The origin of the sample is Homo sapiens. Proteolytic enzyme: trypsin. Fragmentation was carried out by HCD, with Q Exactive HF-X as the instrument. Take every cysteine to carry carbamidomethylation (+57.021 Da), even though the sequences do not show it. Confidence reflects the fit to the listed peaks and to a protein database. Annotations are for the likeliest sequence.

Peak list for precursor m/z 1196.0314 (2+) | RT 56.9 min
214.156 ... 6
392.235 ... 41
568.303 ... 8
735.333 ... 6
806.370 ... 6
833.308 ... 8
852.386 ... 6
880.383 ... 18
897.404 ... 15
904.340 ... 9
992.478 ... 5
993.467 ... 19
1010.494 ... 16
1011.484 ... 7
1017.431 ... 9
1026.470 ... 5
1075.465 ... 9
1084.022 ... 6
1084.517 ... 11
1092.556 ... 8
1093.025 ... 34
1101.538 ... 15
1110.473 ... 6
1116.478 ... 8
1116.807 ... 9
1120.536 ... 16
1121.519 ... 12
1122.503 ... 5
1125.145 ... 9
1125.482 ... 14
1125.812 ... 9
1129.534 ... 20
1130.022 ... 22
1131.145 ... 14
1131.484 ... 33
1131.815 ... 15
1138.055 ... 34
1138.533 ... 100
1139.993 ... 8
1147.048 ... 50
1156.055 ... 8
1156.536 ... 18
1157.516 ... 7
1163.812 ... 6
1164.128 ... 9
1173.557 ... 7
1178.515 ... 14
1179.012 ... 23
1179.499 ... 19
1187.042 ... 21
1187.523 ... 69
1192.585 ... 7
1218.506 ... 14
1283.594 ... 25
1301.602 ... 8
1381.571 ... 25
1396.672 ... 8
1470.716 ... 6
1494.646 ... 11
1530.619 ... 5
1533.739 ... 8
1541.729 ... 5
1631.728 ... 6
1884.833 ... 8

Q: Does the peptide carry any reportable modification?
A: Yes, record phosphorylation on S17 and a heavy SILAC label on R20.

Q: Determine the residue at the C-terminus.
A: Arginine (R).

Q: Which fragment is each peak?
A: a(2) (214.16) | y(3) (392.24) | y(6)-H3PO4 (735.33) | y(7)-H3PO4 (806.37) | y(6) (833.31) | b(8)-NH3 (880.38) | b(8) (897.40) | y(7) (904.34) | b(9)-H2O (992.48) | b(9)-NH3 (993.47) | b(9) (1010.49) | y(8) (1017.43) | y(18)-H3PO4++ (1026.47) | y(18)++ (1075.47) | y(10)-H3PO4 (1120.54) | y(9) (1131.48) | p-H3PO4++ (1147.05) | b(10)-NH3 (1156.54) | b(10) (1173.56) | p-H2O++ (1187.04) | p-NH3++ (1187.52) | y(10) (1218.51) | y(11)-H3PO4 (1283.59) | y(11) (1381.57) | y(12)-H3PO4 (1396.67) | y(12) (1494.65) | y(13)-H3PO4 (1533.74) | b(14)-NH3 (1541.73) | y(13) (1631.73)

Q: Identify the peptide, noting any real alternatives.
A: QISESTNHIYSNLANCS[Phospho]PNR[Label:13C(6)] - 0.99

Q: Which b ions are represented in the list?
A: b8, b9 and b10.